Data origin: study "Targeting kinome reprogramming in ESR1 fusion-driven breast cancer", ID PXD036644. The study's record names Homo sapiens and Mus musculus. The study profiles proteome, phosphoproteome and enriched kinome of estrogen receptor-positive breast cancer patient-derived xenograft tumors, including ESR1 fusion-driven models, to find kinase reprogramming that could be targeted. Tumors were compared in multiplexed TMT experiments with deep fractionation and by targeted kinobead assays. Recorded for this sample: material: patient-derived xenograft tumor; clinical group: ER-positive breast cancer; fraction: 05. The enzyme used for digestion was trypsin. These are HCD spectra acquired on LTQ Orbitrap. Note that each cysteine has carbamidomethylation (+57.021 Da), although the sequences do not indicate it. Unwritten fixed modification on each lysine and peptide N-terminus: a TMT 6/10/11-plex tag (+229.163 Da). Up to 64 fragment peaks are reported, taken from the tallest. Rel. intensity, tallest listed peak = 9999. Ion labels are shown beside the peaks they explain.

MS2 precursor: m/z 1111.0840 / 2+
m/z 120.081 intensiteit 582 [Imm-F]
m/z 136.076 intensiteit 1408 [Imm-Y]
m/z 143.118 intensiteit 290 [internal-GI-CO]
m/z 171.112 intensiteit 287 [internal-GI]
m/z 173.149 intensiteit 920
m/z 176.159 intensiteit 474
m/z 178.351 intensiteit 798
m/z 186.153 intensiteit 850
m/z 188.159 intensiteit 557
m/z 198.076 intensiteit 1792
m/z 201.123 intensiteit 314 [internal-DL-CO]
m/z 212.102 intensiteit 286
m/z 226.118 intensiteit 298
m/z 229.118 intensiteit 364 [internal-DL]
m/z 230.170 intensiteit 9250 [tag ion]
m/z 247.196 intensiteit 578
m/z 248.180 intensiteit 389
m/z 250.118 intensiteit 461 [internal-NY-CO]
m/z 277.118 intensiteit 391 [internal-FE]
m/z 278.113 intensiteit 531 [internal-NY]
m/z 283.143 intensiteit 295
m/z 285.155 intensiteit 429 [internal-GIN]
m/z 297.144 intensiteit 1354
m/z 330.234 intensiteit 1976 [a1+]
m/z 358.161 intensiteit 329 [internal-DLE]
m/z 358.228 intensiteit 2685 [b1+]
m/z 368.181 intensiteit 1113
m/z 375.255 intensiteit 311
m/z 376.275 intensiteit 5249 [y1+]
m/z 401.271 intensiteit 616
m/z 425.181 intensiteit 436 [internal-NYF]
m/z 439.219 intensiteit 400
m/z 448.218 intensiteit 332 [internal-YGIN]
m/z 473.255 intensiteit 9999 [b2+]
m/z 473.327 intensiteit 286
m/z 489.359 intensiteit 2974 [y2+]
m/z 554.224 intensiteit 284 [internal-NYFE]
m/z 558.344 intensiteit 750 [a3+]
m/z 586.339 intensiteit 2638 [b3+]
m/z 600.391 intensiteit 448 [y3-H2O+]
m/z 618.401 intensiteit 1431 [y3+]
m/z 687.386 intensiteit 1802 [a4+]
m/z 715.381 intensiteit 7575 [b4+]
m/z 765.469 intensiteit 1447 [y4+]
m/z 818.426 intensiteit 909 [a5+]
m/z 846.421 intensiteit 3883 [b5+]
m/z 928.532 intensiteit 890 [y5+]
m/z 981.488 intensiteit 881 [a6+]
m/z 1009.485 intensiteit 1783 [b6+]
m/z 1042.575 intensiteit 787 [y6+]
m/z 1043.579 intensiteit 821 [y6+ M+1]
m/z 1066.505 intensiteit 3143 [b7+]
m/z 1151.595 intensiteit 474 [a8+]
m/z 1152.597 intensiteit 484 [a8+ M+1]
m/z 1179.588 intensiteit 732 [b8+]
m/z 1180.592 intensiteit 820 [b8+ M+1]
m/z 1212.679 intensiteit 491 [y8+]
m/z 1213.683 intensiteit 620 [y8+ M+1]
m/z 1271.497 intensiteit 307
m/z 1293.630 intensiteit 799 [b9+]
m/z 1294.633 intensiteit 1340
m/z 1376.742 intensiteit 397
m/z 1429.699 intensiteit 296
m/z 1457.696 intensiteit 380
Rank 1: QDLEMYGINYFEIK - confident, 99%
Mods: only the fixed ones | Elemental formula: C97[13C]8H159N19[15N]2O29S | Calculated monoisotopic mass: 2220.1542 Da | Share of listed intensity explained: 84% | Backbone bonds with an ion: 13 of 13 | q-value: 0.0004 | Measured neutral mass: 2220.153 Da | Order not fixed by the main ion series: none